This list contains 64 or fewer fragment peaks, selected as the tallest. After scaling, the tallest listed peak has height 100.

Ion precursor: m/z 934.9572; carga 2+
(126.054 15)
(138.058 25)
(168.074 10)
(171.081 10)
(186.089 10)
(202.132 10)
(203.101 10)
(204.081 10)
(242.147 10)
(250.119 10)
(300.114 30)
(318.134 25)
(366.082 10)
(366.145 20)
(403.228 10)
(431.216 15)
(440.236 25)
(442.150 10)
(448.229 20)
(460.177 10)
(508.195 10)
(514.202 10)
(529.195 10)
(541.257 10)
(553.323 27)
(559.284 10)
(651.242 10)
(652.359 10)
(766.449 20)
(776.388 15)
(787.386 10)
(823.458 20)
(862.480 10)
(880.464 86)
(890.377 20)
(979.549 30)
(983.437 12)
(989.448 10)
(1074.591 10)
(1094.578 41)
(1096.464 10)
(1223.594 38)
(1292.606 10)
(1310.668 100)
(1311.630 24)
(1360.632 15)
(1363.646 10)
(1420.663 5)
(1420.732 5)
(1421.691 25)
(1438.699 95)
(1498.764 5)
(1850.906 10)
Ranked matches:
1) STEIQSEDVGGGGVIQHR	0.99
PTMs: none
Formula: C76H125N25O30
Monoisotopic mass: 1867.9024 Da
Bond coverage: 10 of 17
Measured neutral mass: 1867.900 Da
Residues whose order the peaks leave open: S1-E3, G11-V14, Q16-R18
Explained peaks: b3-H2O (300.114), b3 (318.134), b4 (431.216), y3 (440.236), b5-H2O (541.257), y4 (553.323), y15^2 (776.388), y8 (823.458), y9 (880.464), b8 (890.377), y10 (979.549), b9 (989.448), y11 (1094.578), y12 (1223.594), y13 (1310.668), y14-NH3 (1421.691), y14 (1438.699)

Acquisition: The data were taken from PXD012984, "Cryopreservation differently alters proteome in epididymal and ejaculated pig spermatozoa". Biological source: Sus scrofa domesticus. Protease: trypsin. Analysis was carried out on TripleTOF 5600.